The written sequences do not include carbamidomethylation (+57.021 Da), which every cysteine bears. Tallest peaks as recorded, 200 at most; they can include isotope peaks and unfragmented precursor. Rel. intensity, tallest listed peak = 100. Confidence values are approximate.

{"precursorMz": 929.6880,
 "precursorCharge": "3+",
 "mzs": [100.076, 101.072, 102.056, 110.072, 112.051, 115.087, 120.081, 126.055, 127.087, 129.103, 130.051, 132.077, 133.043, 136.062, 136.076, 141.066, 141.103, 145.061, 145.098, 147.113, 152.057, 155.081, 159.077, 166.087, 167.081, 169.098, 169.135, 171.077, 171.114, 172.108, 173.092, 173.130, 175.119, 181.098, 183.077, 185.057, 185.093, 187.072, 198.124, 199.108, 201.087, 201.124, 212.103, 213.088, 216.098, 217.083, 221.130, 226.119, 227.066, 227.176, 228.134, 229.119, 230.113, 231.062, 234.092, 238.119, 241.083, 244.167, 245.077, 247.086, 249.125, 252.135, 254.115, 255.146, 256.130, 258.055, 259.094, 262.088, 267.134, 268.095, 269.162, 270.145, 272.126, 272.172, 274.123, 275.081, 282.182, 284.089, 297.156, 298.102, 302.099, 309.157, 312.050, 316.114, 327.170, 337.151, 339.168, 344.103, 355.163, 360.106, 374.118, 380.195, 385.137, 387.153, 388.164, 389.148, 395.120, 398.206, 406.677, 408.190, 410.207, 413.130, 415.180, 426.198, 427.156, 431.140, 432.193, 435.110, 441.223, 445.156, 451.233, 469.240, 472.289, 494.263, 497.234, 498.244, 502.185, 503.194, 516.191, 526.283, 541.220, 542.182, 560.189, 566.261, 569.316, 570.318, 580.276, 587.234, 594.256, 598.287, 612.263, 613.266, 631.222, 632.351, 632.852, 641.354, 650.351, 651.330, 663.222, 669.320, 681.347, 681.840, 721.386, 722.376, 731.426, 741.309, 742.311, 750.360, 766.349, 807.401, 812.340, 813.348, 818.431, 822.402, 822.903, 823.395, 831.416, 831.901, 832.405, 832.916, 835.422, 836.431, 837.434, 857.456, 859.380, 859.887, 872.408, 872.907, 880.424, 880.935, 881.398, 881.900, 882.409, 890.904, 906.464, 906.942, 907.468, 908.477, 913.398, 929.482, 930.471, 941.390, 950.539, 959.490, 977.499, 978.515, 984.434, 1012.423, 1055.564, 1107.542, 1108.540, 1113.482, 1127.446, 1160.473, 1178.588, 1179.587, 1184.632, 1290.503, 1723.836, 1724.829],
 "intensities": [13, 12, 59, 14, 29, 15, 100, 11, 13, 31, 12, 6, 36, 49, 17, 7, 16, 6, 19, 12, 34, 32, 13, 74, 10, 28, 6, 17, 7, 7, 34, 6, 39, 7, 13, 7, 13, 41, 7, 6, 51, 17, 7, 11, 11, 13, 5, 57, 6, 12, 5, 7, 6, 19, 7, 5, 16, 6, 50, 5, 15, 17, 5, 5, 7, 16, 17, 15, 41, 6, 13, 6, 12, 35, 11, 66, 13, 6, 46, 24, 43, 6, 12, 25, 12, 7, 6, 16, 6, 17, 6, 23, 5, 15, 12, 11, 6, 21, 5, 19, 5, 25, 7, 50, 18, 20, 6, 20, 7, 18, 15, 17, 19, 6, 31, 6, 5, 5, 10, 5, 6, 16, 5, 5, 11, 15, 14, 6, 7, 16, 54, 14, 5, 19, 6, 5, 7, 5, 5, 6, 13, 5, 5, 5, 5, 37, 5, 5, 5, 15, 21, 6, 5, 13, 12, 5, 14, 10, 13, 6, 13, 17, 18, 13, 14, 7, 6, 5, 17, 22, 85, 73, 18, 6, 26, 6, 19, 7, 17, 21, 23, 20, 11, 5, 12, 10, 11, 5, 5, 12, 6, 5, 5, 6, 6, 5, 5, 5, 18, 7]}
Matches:
1. ATPGAAEADEAEADDEEGEDLCNCTF | high
Formula: C110H163N29O52S2
Calculated mass: 2786.0443 Da
Matched intensity: 19%
Bonds covered: 13 of 25
Protein: Elongation factor 3 (NCU07922, Q7S9Z6)
Precursor neutral mass: 2786.042 Da
Fragment matches: [(166.09, "y1"), (267.13, "y2"), (541.22, "y4"), (173.09, "b2"), (270.15, "b3"), (327.17, "b4"), (398.21, "b5"), (469.24, "b6"), (598.29, "b7"), (669.32, "b8"), (913.40, "b10"), (984.43, "b11"), (1113.48, "b12"), (249.13, "y2-H2O"), (155.08, "b2-H2O"), (252.14, "b3-H2O"), (309.16, "b4-H2O"), (380.20, "b5-H2O"), (451.23, "b6-H2O"), (580.28, "b7-H2O"), (766.35, "b9-H2O"), (145.10, "a2"), (102.06, "Imm-E"), (120.08, "Imm-F"), (133.04, "Imm-C(cam)")]

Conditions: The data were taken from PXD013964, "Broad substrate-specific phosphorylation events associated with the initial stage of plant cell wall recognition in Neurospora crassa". Source species: Neurospora crassa. Conditions of this sample: strain: FGSC 2489; genotype: wild type; medium: Vogel's salts, pre-grown on 2% sucrose; treatment: D-glucose; dose: 2 mM; time: 2 minute; extract: IMAC phosphopeptide enrichment. For digestion, trypsin was used. Instrument: Q Exactive.